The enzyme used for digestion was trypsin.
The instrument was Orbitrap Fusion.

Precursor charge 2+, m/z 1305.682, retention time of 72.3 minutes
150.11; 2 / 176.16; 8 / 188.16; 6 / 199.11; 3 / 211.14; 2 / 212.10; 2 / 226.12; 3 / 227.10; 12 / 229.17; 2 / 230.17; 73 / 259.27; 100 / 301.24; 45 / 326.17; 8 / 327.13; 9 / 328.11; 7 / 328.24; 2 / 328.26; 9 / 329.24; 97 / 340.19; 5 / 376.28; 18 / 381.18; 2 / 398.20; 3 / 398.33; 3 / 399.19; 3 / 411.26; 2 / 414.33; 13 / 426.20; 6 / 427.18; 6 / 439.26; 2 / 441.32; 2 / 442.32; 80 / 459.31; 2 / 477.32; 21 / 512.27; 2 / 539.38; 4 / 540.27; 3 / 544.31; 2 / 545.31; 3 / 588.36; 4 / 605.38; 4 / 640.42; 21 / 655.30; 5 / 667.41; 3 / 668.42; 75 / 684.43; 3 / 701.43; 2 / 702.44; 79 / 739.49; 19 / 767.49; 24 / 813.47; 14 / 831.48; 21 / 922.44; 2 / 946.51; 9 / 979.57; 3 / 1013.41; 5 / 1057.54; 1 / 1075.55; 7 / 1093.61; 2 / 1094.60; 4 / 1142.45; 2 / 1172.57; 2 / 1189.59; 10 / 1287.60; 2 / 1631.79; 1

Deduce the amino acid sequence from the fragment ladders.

A neutral mass of 2609.349 Da follows from the precursor at m/z 1305.682 with charge 2+.

In the y series, reading runs from the C-terminus and begins at water plus a proton (19.018):
y1 376.28: +357.26 = K(+229.16)
y2 477.32: +101.04 = T
y3 605.38: +128.06 = Q
y4 702.44: +97.06 = P
y5 831.48: +129.04 = E
y6 946.51: +115.03 = D
y7 1075.55: +129.04 = E
y8 1189.59: +114.04 = N
y? 1631.79: +442.20 = a gap that this step does not resolve
Intact peptide (MH+) less the final y ion: 978.57 = a gap that this step does not resolve

b ions, from the N-terminus, starting at a proton (1.007):
b1 329.24: +328.23 = V with the terminal +229.16
b2 442.32: +113.08 = L/I
b3 539.38: +97.06 = P
b4 668.42: +129.04 = E
b5 767.49: +99.07 = V
b7 979.57: +212.08 = maybe D + P; order not shown
b8 1094.60: +115.03 = D

Joining the ladders at b 1094.60 and y 1189.59: 327.17 = a gap that this step does not resolve

These steps get as far as [+229.1629]-VLPEV{212.08}D{327.17}NEDEPQTK[+229.1629], leaving the gaps open. Each L may be isoleucine.

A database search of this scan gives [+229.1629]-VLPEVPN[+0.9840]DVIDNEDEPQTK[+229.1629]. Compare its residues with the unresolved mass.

212.08: PN[+0.9840], 212.080 by calculation
327.17: VID, 327.179 by calculation
Total: 2609.348 Da calculated, 2609.349 Da from the precursor.

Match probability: 0.95
Labelled peaks: b1 at 329.24; b2 at 442.32; y4 at 702.44; b4 at 668.42; tag ion at 230.17; a1 at 301.24; b5 at 767.49; a4 at 640.42; y2 at 477.32; y5 at 831.48; a5 at 739.49; y1 at 376.28; y5-H2O at 813.47; a2 at 414.33; PE internal at 227.10; y8 at 1189.59; y6 at 946.51; PEV internal at 326.17; PN[+0.9840]D internal at 328.11; y7 at 1075.55; VPN[+0.9840]D internal at 427.18; LPE internal at 340.19; PN[+0.9840]DVID internal at 655.30; y3 at 605.38; b3 at 539.38; b8 at 1094.60; y3-NH3 at 588.36; PE-CO internal at 199.11; PN[+0.9840]DVI internal at 540.27; b7 at 979.57; y4-H2O at 684.43; PQ internal at 226.12; LP internal at 211.14; y8-NH3 at 1172.57; LPEV internal at 439.26; y14++ at 922.44; y9-NH3 at 1287.60; y2-H2O at 459.31; y12 at 1631.79; y7-H2O at 1057.54